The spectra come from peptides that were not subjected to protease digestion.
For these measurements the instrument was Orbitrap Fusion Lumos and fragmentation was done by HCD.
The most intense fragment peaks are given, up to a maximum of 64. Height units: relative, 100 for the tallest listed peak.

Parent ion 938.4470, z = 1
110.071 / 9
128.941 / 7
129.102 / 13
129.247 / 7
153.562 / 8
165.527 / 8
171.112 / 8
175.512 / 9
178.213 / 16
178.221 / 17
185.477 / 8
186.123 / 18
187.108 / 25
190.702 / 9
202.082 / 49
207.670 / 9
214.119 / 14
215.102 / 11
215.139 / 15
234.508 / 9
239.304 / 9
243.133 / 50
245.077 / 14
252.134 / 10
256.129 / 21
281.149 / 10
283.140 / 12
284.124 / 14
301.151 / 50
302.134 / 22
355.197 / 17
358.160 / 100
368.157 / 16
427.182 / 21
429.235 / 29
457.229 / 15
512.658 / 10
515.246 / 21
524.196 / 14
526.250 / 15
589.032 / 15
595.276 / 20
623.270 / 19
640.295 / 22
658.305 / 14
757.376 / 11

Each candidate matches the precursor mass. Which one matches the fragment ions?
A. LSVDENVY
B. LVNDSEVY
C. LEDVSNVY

C (LEDVSNVY).

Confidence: 99%
Marked peaks: 358.16 -> b3, 301.15 -> internal VSN, 243.13 -> b2, 429.24 -> a4, 640.30 -> b6-H2O, 302.13 -> internal DVS, 457.23 -> b4, 526.25 -> b5-H2O, 215.14 -> a2, 658.31 -> b6, 284.12 -> internal DVS-H2O, 283.14 -> internal VSN-H2O, 757.38 -> b7, 281.15 -> y2